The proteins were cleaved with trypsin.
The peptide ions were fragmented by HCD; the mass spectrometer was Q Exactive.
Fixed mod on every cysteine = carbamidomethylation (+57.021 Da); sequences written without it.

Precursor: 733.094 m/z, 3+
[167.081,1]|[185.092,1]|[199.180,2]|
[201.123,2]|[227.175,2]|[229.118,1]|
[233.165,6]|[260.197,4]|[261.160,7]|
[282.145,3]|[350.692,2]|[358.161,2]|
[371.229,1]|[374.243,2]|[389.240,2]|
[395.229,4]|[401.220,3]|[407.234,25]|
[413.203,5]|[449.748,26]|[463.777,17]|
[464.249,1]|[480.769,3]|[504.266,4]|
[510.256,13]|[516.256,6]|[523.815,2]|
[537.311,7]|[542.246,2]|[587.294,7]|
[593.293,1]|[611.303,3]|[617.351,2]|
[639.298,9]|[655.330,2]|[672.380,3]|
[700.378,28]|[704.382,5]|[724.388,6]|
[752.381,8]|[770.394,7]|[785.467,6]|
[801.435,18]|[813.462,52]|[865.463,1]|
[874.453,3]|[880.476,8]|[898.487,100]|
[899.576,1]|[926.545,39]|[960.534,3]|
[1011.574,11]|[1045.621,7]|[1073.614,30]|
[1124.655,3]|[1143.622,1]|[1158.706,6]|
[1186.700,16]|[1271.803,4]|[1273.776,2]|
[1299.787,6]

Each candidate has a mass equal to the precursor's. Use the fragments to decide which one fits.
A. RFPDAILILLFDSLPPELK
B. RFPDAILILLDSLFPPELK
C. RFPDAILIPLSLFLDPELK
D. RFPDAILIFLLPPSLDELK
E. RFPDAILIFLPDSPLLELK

It's D: RFPDAILIFLLPPSLDELK. The number of matched b and y ions is 13 for A, 10 for B, 10 for C, 23 for D and 15 for E.

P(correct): 99%
Matched peaks: internal PS-18 at 167.08, internal PS at 185.09, internal IL-28 at 199.18, internal SL at 201.12, internal IL at 227.18, internal LD at 229.12, internal IF-28 at 233.17, y2 at 260.20, internal IF at 261.16, internal PPS at 282.15, b6^2 at 350.69, internal LDE at 358.16, y3-18 at 371.23, internal LIF at 374.24, y3 at 389.24, internal LPPS at 395.23, y7^2 at 401.22, b7^2 at 407.23, internal PSLD at 413.20, y8^2 at 449.75, b8^2 at 463.78, y4 at 504.27, internal PPSLD at 510.26, b4 at 516.26, b9^2 at 537.31, internal PSLDE at 542.25, b5 at 587.29, y5 at 617.35, internal PPSLDE at 639.30, internal PSLDEL at 655.33, a6 at 672.38, b6 at 700.38, y6 at 704.38, a7 at 785.47, y7 at 801.44, b7 at 813.46, y8-18 at 880.48, y8 at 898.49, b8 at 926.55, b17-18^2 at 960.53, y9 at 1011.57, a9 at 1045.62, b9 at 1073.61, y10 at 1124.66, a10 at 1158.71, b10 at 1186.70, b11 at 1299.79